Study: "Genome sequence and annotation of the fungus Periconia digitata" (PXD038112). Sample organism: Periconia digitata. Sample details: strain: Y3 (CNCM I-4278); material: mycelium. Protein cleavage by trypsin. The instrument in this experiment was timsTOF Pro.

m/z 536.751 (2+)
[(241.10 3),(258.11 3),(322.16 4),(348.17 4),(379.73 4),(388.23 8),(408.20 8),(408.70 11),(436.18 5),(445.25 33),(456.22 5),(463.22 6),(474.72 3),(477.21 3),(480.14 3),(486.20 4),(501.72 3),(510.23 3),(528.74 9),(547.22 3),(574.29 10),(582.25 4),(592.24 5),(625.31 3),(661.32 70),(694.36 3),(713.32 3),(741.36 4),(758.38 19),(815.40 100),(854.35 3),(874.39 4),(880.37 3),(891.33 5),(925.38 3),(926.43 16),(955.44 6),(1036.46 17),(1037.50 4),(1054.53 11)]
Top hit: EQGPSEGNVR
Conf.: confident
Other possibilities: nothing close
Modifications: none
Molecular formula: C42H69N15O18
Calculated monoisotopic mass: 1071.4945 Da
Intensity explained: 67%
Precursor neutral mass: 1071.487 Da
Residues the ladder does not order: E1-Q2, N8-R10
Ions assigned:
- b2, 258.11
- y6-H2O^2+, 322.16
- y3, 388.23
- y8^2+, 408.20
- y4, 445.25
- y9-H2O^2+, 463.22
- y5, 574.29
- y6, 661.32
- y7, 758.38
- y8, 815.40
- b9-H2O, 880.37
- y9-NH3, 926.43